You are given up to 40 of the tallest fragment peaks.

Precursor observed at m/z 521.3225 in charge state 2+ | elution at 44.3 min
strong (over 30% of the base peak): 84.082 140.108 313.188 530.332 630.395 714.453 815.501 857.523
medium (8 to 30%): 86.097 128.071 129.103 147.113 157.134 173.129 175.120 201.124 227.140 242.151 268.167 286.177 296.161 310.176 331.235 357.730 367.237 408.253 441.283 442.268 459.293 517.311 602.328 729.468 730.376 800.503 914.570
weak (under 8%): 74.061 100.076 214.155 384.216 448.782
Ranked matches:
1. K(+56.03)GAVITQIR [very likely]
PTMs: propionylation on K1
Calculated mass: 1040.6342 Da
Precursor error: -3.6 ppm
Intensity explained: 33%
Bond coverage: 6 of 8
Protein: Vigilin (HDLBP, Q00341)
Protein positions: 1071-1079
Observed mass: 1040.630 Da
Order not shown by the fragments: T6-I8
Ion assignments:
* 74.06 = immonium T
* 86.10 = immonium L/I
* 157.13 = a1+
* 175.12 = y1+
* 214.16 = a2+
* 242.15 = b2+
* 296.16 = b3-NH3+
* 313.19 = b3+
* 442.27 = VITQ internal
* 517.31 = y4+
* 630.40 = y5+
* 729.47 = y6+
* 800.50 = y7+
* 857.52 = y8+

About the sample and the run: Origin (species): Homo sapiens. The proteins had been digested by trypsin. Note that the data were acquired on Q Exactive HF with HCD fragmentation.